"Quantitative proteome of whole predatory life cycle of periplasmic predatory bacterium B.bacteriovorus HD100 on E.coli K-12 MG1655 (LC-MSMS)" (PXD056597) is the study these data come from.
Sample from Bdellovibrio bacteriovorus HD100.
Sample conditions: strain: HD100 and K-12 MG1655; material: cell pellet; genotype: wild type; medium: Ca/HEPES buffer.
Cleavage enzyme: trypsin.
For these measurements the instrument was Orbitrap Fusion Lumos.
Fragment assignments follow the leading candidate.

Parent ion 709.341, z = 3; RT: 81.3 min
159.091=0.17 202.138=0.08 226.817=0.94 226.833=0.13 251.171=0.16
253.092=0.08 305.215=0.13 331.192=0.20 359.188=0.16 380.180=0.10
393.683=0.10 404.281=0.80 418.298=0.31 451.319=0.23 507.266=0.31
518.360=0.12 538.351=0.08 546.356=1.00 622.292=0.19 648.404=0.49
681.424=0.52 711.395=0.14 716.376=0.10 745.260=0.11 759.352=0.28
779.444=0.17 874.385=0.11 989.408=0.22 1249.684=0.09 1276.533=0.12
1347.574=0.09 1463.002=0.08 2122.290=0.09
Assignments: 159.091 -> immonium W, 305.215 -> whole tag, 380.180 -> y6++, 404.281 -> b1, 507.266 -> y4, 622.292 -> y5, 648.404 -> b3, 759.352 -> y6, 779.444 -> b4, 874.385 -> y7, 989.408 -> y8, 1276.533 -> y10, 1347.574 -> y11
Likeliest peptide: [TMTpro]-VPFMATWDDHDFGQR (prob. 0.99)
Modifications: a TMTpro tag on the N-terminus
Bond coverage: 9 of 14
Protein match: Putative phosphodiesterase/alkaline phosphatase D (phoD, Q6MK96)
Observed mass: 2125.001 Da
Order taken from the database: P2-F3, T6-W7, F12-R15